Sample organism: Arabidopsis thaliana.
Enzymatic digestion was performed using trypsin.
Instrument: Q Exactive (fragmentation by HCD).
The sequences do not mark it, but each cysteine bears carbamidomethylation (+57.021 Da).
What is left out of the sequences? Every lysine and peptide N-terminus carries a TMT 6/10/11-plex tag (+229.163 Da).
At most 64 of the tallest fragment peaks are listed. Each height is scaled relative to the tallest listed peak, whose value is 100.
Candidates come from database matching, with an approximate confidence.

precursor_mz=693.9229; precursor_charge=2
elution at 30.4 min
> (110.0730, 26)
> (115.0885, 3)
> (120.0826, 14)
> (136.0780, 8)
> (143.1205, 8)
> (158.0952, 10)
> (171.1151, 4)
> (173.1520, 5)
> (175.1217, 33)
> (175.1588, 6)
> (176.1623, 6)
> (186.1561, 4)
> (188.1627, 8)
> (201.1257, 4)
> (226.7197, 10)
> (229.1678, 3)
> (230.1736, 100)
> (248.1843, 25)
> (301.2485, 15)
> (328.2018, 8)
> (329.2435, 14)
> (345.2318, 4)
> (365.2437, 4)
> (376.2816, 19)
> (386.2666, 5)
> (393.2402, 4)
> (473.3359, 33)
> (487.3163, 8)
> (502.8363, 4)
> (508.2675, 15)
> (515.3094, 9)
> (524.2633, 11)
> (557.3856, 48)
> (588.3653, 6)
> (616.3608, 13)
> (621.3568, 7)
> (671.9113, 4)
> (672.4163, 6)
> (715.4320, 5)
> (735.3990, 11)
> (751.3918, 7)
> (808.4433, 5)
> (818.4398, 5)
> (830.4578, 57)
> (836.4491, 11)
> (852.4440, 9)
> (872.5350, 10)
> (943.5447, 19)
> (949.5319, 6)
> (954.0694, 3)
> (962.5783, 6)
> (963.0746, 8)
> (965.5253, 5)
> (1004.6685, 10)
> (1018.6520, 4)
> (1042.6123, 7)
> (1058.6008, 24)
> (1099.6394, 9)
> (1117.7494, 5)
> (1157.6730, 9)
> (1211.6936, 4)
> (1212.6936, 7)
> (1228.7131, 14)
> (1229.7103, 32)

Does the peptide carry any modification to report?
No reportable modification.

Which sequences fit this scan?
VGETVDLVGLR [0.99]

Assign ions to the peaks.
158.0952 is y1-NH3 | 175.1217 is y1 | 230.1736 is whole tag | 301.2485 is a1 | 328.2018 is y3-NH3 | 329.2435 is b1 | 345.2318 is y3 | 386.2666 is b2 | 487.3163 is a3 | 515.3094 is b3 | 557.3856 is y5 | 588.3653 is a4 | 616.3608 is b4 | 672.4163 is y6 | 715.4320 is b5 | 830.4578 is b6 | 872.5350 is y8 | 943.5447 is b7 | 1042.6123 is b8 | 1058.6008 is y10 | 1099.6394 is b9

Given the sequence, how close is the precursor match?
The expected m/z is 693.9113, making the error +16.7 ppm.

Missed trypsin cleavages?
Missed sites: 0.

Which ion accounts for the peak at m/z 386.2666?
The ion b2 gives the peak at m/z 386.2666; it corresponds to the first 2 residues (VG), charge 1+.

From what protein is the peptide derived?
Elongation factor Tu, chloroplastic (TUFA, P17745), residues 316 to 326; number of other genes with the same peptide: 1.